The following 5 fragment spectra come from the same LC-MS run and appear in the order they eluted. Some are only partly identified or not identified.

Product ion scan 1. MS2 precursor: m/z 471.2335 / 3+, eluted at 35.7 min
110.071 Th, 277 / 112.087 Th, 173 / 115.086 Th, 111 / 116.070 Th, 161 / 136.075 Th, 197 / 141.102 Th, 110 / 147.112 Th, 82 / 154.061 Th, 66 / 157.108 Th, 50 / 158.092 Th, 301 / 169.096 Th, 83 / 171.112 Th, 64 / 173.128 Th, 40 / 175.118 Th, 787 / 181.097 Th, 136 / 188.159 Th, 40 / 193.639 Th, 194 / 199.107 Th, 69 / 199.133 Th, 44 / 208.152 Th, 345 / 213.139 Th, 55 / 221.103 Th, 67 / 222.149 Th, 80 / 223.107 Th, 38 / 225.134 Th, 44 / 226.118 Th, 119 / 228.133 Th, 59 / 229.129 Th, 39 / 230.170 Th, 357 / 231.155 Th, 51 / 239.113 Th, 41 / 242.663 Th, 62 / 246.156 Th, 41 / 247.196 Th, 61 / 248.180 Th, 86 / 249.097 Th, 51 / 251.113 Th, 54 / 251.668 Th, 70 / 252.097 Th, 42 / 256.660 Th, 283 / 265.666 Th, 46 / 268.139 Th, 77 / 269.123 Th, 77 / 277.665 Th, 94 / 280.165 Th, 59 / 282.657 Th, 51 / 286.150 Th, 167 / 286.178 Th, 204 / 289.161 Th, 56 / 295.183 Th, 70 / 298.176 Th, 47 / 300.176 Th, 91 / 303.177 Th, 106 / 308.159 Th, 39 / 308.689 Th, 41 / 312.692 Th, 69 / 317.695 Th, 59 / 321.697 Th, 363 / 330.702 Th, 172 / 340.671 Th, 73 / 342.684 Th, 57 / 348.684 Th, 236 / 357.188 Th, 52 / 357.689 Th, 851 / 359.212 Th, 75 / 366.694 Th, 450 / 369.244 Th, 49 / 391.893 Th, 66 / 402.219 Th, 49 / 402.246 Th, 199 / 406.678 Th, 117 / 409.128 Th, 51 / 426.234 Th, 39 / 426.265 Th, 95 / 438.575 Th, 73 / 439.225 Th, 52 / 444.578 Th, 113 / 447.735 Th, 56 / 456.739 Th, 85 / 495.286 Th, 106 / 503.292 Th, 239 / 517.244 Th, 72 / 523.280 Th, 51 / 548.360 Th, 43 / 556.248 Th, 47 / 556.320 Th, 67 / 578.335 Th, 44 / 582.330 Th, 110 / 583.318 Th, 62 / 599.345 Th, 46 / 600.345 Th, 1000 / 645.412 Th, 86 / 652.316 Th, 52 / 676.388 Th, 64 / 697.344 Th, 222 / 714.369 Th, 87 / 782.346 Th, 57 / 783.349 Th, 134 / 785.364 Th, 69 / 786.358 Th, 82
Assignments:
* 175.118 = y1+ +R
* 303.177 = y2+ +Q
* 402.246 = y3+ +V
* 503.292 = y4+ +T
* 600.345 = y5+ +P
* 268.139 = y7+++ +SD
* 193.639 = b1++ +(tmt)-R
* 222.149 = b2++ +G
* 406.678 = b5++ +S(ph)SD
* 157.108 = y1-H2O+
* 158.092 = y1-NH3+
* 286.150 = y2-NH3+
* 582.330 = y5-H2O+
* 583.318 = y5-NH3+
* 426.265 = b2-NH3+
* 256.660 = b3-H3PO4++
* 599.345 = b4-H3PO4+
* 300.176 = b4-H3PO4++
* 714.369 = b5-H3PO4+
* 357.689 = b5-H3PO4++
* 456.739 = b7-H3PO4++
* 438.575 = precursor-H3PO4+++
* 171.112 = int(PT-CO)
* 181.097 = int(PT-H2O)
* 199.107 = int(PT)
* 228.133 = int(VQ)
* 280.165 = int(PTV-H2O)
* 298.176 = int(PTV)
* 426.234 = int(PTVQ)
* 112.087 = immonium R-NH3
* 230.170 = cleaved tag
Possible peptides: {"(tmt)-RGS(ph)SDPTVQR": "55%", "(tmt)-RGSS(ph)DPTVQR": "45%"}
Same sequence; the site is what is uncertain.

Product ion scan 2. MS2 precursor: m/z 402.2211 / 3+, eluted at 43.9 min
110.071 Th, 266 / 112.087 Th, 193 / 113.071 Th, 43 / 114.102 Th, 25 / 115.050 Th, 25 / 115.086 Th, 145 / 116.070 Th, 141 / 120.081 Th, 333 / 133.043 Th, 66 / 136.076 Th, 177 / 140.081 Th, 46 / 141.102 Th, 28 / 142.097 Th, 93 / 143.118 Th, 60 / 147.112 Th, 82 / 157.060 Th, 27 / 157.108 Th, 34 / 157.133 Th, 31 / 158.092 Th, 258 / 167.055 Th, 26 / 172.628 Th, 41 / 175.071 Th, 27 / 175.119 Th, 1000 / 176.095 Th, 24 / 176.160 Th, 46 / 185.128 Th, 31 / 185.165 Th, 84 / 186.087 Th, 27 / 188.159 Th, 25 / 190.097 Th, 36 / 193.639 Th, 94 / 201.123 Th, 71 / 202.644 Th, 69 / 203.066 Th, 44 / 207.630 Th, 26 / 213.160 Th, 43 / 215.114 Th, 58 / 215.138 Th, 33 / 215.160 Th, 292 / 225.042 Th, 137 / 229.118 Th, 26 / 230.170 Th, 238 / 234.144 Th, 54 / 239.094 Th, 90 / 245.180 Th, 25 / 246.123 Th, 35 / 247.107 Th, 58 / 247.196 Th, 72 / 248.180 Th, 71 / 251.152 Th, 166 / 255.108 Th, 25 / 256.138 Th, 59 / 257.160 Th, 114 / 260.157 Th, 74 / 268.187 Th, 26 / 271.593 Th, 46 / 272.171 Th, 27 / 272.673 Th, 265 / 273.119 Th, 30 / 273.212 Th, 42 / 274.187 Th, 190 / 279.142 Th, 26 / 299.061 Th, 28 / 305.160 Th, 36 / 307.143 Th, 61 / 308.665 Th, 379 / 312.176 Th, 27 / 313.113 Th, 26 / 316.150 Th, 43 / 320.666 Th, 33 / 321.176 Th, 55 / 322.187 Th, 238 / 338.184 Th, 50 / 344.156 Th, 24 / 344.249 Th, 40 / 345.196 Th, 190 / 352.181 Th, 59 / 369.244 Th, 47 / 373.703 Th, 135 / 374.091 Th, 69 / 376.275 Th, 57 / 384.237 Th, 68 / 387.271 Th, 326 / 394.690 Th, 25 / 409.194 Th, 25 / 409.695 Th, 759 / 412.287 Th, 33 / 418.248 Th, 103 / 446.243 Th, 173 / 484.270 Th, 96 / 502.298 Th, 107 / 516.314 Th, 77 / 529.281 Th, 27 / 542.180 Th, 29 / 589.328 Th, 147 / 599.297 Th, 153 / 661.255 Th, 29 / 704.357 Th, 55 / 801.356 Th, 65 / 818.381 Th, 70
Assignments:
* 175.119 = y1+ +R
* 274.187 = y2+ +V
* 387.271 = y3+ +L
* 502.298 = y4+ +D
* 589.328 = y5+ +S
* 704.357 = y6+ +D
* 193.639 = b1++ +(tmt)-R
* 251.152 = b2++ +D
* 308.665 = b3++ +D
* 352.181 = b4++ +S
* 818.381 = b5+ +D
* 409.695 = b5++
* 157.108 = y1-H2O+
* 158.092 = y1-NH3+
* 257.160 = y2-NH3+
* 484.270 = b2-NH3+
* 599.297 = b3-NH3+
* 801.356 = b5-NH3+
* 175.071 = int(DS-CO)
* 185.165 = int(LV-CO)
* 201.123 = int(DL-CO)
* 203.066 = int(DS)
* 213.160 = int(LV)
* 229.118 = int(DL)
* 316.150 = int(SDL)
* 112.087 = immonium R-NH3
* 230.170 = cleaved tag
Possible peptides: {"(tmt)-RDDSDLVR": "99%"}

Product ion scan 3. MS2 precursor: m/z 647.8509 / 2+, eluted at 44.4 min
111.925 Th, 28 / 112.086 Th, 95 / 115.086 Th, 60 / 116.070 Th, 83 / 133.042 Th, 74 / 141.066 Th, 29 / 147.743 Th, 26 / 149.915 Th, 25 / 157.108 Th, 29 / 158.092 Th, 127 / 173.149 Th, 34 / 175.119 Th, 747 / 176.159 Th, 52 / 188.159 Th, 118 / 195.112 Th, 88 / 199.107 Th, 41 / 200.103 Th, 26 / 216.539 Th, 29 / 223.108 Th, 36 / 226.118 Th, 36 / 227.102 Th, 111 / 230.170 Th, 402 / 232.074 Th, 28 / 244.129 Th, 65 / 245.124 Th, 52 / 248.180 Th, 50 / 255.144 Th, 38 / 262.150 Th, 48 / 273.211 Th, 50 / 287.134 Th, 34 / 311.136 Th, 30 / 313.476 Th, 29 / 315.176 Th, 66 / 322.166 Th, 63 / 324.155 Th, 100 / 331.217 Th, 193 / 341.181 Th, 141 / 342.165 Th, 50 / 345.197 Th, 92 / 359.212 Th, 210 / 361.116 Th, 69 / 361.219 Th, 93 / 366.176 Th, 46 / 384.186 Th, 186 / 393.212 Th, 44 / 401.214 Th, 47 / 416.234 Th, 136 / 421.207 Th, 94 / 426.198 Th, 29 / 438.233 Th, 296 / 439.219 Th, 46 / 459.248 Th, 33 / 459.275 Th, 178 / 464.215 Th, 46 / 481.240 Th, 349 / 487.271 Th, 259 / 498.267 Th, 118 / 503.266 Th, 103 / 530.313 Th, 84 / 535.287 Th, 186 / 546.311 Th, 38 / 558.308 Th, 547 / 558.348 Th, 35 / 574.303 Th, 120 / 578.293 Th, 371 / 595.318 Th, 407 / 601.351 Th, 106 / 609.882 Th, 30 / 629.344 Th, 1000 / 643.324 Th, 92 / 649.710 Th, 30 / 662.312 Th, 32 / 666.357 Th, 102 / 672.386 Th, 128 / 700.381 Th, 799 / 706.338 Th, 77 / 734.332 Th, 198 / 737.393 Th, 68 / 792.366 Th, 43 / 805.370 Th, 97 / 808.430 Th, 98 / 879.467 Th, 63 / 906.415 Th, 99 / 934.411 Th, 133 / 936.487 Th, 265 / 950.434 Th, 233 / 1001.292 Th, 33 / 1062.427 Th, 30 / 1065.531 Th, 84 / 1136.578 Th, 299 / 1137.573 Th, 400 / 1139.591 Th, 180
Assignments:
* 175.119 = y1+ +R
* 401.214 = y3+ +PE
* 498.267 = y4+ +P
* 595.318 = y5+ +P
* 666.357 = y6+ +A
* 737.393 = y7+ +A
* 808.430 = y8+ +A
* 879.467 = y9+ +A
* 936.487 = y10+ +G
* 359.212 = b1+ +(tmt)-E
* 416.234 = b2+ +G
* 487.271 = b3+ +A
* 558.308 = b4+ +A
* 629.344 = b5+ +A
* 700.381 = b6+ +A
* 157.108 = y1-H2O+
* 158.092 = y1-NH3+
* 287.134 = y2-NH3+
* 384.186 = y3-NH3+
* 481.240 = y4-NH3+
* 578.293 = y5-NH3+
* 331.217 = a1+
* 459.275 = a3+
* 530.313 = a4+
* 601.351 = a5+
* 672.386 = a6+
* 195.112 = int(PP)
* 199.107 = int(PE-CO)
* 200.103 = int(GAA)
* 227.102 = int(PE)
* 324.155 = int(PPE)
* 421.207 = int(PPPE)
* 112.086 = immonium R-NH3
* 230.170 = cleaved tag
Possible peptides: {"(tmt)-EGAAAAPPPER": "99%"}

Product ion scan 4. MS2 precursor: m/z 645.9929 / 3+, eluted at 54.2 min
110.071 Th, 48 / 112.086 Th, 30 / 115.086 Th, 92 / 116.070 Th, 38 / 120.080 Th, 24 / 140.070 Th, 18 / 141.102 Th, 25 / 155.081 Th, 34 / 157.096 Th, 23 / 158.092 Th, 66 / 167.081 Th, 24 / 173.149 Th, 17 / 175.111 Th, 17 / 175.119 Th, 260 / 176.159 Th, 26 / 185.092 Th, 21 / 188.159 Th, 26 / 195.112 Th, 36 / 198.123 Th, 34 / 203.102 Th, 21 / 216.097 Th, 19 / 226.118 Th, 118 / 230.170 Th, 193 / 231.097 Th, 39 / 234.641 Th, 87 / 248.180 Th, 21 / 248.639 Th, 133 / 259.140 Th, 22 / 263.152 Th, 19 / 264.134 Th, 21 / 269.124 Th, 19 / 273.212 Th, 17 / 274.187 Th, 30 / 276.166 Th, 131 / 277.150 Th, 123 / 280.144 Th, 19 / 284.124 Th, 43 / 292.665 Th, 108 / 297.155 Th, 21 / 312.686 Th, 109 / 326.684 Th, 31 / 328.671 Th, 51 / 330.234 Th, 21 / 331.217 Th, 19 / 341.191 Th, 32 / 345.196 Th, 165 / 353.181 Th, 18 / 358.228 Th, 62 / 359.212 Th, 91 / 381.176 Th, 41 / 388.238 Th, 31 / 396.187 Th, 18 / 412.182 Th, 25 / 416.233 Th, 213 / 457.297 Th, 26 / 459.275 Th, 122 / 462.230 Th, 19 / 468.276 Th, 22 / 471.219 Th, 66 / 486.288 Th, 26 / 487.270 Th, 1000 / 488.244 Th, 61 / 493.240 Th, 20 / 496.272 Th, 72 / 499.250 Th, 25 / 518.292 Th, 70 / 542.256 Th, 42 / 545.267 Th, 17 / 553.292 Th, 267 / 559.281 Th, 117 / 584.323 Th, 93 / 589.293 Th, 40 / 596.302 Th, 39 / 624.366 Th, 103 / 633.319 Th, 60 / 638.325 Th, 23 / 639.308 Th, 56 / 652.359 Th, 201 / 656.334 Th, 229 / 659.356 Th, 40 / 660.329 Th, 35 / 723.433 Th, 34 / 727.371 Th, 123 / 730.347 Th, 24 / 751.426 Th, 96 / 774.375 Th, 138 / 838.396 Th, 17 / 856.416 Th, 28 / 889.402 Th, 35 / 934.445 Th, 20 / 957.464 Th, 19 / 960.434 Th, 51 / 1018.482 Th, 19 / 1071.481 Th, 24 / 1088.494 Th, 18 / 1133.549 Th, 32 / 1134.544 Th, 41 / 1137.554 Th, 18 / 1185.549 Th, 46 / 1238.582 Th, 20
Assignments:
* 175.119 = y1+ +R
* 488.244 = y4+ +PSE
* 589.293 = y5+ +T
* 660.329 = y6+ +A
* 774.375 = y7+ +N
* 889.402 = y8+ +D
* 960.434 = y9+ +A
* 1088.494 = y10+ +Q
* 1185.549 = y11+ +P
* 359.212 = b1+ +(tmt)-E
* 496.272 = b2+ +H
* 248.639 = b2++
* 553.292 = b3+ +G
* 277.150 = b3++
* 652.359 = b4+ +V
* 326.684 = b4++
* 751.426 = b5+ +V
* 158.092 = y1-NH3+
* 471.219 = y4-NH3+
* 331.217 = a1+
* 468.276 = a2+
* 624.366 = a4+
* 723.433 = a5+
* 297.155 = int(PQA)
* 412.182 = int(PQAD)
* 110.071 = immonium H
* 112.086 = immonium R-NH3
* 230.170 = cleaved tag
Possible peptides: {"(tmt)-EHGVVPQADNATPSER": "99%"}

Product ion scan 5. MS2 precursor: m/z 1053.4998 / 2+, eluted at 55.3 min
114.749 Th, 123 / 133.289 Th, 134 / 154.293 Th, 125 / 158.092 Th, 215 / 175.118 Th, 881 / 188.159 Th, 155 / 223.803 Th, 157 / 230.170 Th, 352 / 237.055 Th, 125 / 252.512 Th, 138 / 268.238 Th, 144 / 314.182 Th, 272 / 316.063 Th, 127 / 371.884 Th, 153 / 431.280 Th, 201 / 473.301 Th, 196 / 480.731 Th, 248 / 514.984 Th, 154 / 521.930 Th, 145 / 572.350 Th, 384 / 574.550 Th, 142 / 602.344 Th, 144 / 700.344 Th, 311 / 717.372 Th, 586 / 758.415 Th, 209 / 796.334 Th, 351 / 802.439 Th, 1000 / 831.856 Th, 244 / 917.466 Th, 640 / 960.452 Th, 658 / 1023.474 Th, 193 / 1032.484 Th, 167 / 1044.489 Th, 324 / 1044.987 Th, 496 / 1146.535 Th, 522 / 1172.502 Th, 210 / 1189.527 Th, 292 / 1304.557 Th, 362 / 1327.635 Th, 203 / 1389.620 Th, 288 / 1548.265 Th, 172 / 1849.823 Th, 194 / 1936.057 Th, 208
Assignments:
* 175.118 = y1+ +R
* 572.350 = y6+
* 802.439 = y8+ +TE
* 917.466 = y9+ +D
* 1032.484 = y10+ +D
* 1146.535 = y11+ +N
* 1389.620 = y14+ +AGD
* 473.301 = b2+ +(tmt)-SR
* 602.344 = b3+ +E
* 717.372 = b4+ +D
* 960.452 = b7+ +AGD
* 1189.527 = b9+ +ND
* 1304.557 = b10+ +D
* 796.334 = b13++ +TEG
* 831.856 = b14++ +A
* 158.092 = y1-NH3+
* 314.182 = y3-NH3+
* 700.344 = b4-NH3+
* 1172.502 = b9-NH3+
* 1044.489 = precursor-H2O++
* 1044.987 = precursor-NH3++
* 230.170 = cleaved tag
Possible peptides: {"(tmt)-SREDAGDNDDTEGAIGVR": "99%"}

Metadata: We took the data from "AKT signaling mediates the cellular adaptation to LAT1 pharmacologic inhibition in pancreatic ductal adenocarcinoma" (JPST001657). Species: Homo sapiens. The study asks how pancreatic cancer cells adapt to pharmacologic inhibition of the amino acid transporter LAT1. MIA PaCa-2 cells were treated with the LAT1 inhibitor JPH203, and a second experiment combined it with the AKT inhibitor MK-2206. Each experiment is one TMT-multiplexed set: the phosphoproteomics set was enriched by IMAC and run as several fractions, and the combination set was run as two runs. Conditions of this sample: strain: MIA PaCa-2; material: cells. Digestion of the proteins employed trypsin. Spectra from Q Exactive.